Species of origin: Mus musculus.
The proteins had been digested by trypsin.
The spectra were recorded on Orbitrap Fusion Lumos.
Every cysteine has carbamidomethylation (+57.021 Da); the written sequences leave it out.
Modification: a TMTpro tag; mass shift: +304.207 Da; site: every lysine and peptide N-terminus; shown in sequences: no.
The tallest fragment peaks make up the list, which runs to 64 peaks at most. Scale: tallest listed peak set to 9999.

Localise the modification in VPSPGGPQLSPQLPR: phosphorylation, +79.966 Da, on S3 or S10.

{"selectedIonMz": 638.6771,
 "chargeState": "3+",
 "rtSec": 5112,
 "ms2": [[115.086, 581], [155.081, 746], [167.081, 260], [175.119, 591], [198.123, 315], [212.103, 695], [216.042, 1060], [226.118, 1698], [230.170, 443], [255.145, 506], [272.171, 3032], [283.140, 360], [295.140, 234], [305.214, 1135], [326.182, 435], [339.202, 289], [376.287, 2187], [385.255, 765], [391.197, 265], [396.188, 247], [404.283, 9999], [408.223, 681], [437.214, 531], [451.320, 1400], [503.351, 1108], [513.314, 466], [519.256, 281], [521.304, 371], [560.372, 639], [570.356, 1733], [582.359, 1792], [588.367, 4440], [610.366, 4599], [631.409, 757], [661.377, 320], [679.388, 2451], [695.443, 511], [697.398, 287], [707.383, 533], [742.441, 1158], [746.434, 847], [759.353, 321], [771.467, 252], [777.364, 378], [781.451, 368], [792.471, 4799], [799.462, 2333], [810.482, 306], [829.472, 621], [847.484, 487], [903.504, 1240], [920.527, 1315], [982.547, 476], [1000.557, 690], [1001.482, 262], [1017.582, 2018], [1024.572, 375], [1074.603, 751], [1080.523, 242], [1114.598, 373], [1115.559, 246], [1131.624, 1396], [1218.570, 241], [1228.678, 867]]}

A fit to b3 at 588.367, b5 at 742.441 and b6 at 799.462 is obtained with S10 and not with S3. The modified residue is S10: VPSPGGPQLS(+79.97)PQLPR.

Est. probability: 99%
Labelled peaks: b1 at 404.283, y7-H3PO4 at 792.471, y5 at 610.366, b3 at 588.367, y2 at 272.171, y6-H3PO4 at 679.388, b6 at 799.462, a1 at 376.287, y9-H3PO4 at 1017.582, b3-H2O at 570.356, PQ internal at 226.118, y11-H3PO4 at 1131.624, y8-H3PO4 at 920.527, b5 at 742.441, cleaved tag at 305.214, y12-H3PO4 at 1228.678, y3 at 385.255, y10-H3PO4 at 1074.603, PG internal at 155.081, PGG internal at 212.103, a3 at 560.372, y1 at 175.119, y7-NH3 2+ at 437.214, y2-NH3 at 255.145, y4 at 513.314, y6 at 777.364, b8 at 1024.572, b6-H2O at 781.451, GPQ internal at 283.140, y6-H2O at 759.353, PQ-CO internal at 198.123, PQL internal at 339.202, y8-NH3 at 1001.482, a6 at 771.467, PSPGG internal at 396.188, y9 at 1115.559